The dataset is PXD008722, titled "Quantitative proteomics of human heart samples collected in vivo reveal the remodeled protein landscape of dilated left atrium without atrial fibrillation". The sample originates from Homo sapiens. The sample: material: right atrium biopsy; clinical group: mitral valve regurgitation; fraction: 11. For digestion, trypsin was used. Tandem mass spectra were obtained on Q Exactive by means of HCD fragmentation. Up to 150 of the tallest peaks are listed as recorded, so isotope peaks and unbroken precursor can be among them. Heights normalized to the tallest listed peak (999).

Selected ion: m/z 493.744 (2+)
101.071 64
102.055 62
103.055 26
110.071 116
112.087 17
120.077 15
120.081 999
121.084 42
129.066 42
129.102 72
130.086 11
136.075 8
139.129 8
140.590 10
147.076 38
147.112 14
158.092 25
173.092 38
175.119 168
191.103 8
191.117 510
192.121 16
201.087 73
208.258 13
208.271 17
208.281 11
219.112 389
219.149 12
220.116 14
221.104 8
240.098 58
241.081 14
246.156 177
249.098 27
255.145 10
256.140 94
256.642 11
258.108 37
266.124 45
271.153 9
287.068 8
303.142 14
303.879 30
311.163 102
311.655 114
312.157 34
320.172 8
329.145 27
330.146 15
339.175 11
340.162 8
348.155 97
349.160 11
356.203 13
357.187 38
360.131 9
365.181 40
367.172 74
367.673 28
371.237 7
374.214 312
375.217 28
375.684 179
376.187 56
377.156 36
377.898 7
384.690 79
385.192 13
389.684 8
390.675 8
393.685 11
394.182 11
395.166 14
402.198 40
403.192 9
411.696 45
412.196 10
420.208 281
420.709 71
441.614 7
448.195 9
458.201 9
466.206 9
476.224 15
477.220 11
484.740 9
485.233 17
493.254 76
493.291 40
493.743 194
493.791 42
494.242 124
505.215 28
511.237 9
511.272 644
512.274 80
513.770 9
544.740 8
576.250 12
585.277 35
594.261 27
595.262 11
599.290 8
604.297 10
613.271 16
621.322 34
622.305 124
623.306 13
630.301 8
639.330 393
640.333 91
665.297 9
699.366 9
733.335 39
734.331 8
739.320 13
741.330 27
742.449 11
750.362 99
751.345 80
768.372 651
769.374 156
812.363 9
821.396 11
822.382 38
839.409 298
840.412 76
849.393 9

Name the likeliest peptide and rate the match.
FAQ[Deamidated]QHQAR, probability 0.99

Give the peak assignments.
120.081 -> immonium F, 768.372 -> y6, 511.272 -> y4, 191.117 -> a2, 639.330 -> y5, 219.112 -> b2, 374.214 -> y3, 839.409 -> y7, 420.208 -> y7++, 493.743 -> prec++, 246.156 -> y2, 175.119 -> y1, 769.374 -> y6 isotope, 494.242 -> prec++ isotope, 622.305 -> y5-NH3, 110.071 -> immonium H, 311.655 -> y5-NH3++, 348.155 -> b3, 256.140 -> y4++, 640.333 -> y5 isotope, 751.345 -> y6-NH3, 512.274 -> y4 isotope, 384.690 -> y6++, 840.412 -> y7 isotope, 201.087 -> int. AQ[Deamidated], 420.709 -> y7++ isotope, 101.071 -> immonium Q, 266.124 -> int. QH, 411.696 -> y7-NH3++, 121.084 -> immonium F isotope, 357.187 -> y3-NH3, 173.092 -> int. AQ[Deamidated]-CO, 822.382 -> y7-NH3, 258.108 -> int. Q[Deamidated]Q, 585.277 -> a5, 312.157 -> y5-NH3++ isotope, 375.217 -> y3 isotope, 329.145 -> int. AQ[Deamidated]Q, 741.330 -> b6, 158.092 -> y1-NH3, 112.087 -> immonium R-NH3, 485.233 -> prec-NH3++, 192.121 -> a2 isotope, 613.271 -> b5, 395.166 -> int. Q[Deamidated]QH, 220.116 -> b2 isotope, 356.203 -> y3-H2O, 385.192 -> y6++ isotope, 623.306 -> y5-NH3 isotope, 256.642 -> y4++ isotope, 349.160 -> b3 isotope, 394.182 -> int. QHQ, 412.196 -> y7-NH3++ isotope, 812.363 -> b7, 466.206 -> int. AQ[Deamidated]QH, 484.740 -> prec-H2O++, 458.201 -> b4-H2O, 320.172 -> y5++

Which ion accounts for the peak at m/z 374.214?
m/z 374.214 is labelled y3, which refers to the last 3 residues (QAR), charge 1+.

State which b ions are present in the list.
b2, b3, b5, b6 and b7.

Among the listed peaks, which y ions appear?
y1, y2, y3, y4, y5, y6 and y7.

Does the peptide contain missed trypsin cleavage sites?
Count: 0.